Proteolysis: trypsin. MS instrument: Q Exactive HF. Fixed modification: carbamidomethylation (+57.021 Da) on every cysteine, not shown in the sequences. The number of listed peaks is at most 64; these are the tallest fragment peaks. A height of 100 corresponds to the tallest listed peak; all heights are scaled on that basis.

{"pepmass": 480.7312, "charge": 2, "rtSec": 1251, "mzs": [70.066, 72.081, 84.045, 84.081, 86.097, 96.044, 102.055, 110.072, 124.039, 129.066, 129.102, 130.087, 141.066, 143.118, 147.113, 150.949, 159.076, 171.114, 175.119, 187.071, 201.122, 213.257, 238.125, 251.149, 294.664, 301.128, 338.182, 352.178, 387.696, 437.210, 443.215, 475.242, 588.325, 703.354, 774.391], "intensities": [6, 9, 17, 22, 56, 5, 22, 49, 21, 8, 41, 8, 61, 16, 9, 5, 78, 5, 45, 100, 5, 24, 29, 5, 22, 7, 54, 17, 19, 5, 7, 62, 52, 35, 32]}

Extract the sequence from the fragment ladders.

The 2+ precursor at m/z 480.7312 corresponds to a neutral mass of 959.448 Da.

With water plus a proton (19.018) as the starting point, the y ladder from the C-terminus reads:
y1 175.119: +156.101 = R
y2 338.182: +163.063 = Y
y3 475.242: +137.060 = H
y4 588.325: +113.083 = L/I
y5 703.354: +115.029 = D
y6 774.391: +71.037 = A
The gap from the last y ion to the whole peptide (MH+) is 186.06, which corresponds to a gap that fits W, or A + D, or E + G (order open)

Sequence with mass gaps: <gap 186.06>ADLHYR. L is written for L/I.

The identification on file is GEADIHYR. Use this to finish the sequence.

GE weighs 186.064, for the gap of 186.06.
Whole peptide: calculated 959.446 Da, measured 959.448.

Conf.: very high
Annotation: 187.071 is b2, 159.076 is a2, 475.242 is y3, 86.097 is imm. L/I, 338.182 is y2, 588.325 is y4, 110.072 is imm. H, 175.119 is y1, 703.354 is y5, 774.391 is y6, 102.055 is imm. E, 294.664 is y4²⁺, 387.696 is y6²⁺, 84.045 is imm. E-H2O, 352.178 is y5²⁺, 443.215 is y7-H2O²⁺, 301.128 is internal HY, 251.149 is internal IH